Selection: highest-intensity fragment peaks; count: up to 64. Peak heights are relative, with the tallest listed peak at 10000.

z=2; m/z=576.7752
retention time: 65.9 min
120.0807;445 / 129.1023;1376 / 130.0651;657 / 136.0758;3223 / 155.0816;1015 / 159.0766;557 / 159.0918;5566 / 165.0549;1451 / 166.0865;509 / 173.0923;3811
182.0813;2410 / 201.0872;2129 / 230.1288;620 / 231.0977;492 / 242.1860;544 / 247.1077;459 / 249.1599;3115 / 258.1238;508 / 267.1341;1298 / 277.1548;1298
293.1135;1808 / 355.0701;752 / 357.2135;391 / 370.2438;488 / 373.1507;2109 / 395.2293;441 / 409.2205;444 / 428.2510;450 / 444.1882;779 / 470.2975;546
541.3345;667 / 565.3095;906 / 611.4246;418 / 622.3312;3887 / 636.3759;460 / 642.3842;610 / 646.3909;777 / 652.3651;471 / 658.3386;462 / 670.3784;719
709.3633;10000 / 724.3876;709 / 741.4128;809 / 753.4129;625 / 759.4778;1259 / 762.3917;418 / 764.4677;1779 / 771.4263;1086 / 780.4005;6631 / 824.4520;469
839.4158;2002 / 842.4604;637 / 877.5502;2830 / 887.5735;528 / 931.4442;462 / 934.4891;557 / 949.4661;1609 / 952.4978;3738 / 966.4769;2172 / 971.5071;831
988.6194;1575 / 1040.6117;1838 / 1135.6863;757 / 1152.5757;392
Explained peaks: 166.0865 y1 +F | 409.2205 y3 +RS | 565.3095 y5 +GV | 622.3312 y6 +G | 709.3633 y7 +S | 780.4005 y8 +A | 966.4769 y9 +W | 373.1507 b3 +GEW | 444.1882 b4 +A | 762.3917 y8-H2O | 159.0766 a2 | 120.0807 immonium F | 159.0918 immonium W
Assignment: GEWASGGVRSF
ID confidence: confident, 99%
Other possibilities: nothing close
Molecular formula: C51H73N15O16; Explained intensity: 37%; Backbone bonds with an ion: 7 of 10; From protein: Peroxiredoxin-5, mitochondrial (PRDX5, P30044); Location: 36-46; Neutral mass: 1151.536 Da
Probably co-isolated: IYIKQIKTF [z=2] - 267.1341 y2 | 277.1548 b2 | 395.2293 y3 | 636.3759 y5 | 646.3909 b5 | 759.4778 b6 | 764.4677 y6 | 877.5502 y7 | 887.5735 b7 | 988.6194 b8 | 1040.6117 y8

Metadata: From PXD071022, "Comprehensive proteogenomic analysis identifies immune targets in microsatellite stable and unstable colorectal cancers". Species: Homo sapiens. Sample conditions: material: primary tumor tissue (sigmoid colon); clinical group: colon adenocarcinoma; extract: HLA class I peptides (W6/32 immunoprecipitation). The experiment did not involve protease digestion of the sample. Acquired on Orbitrap Ascend.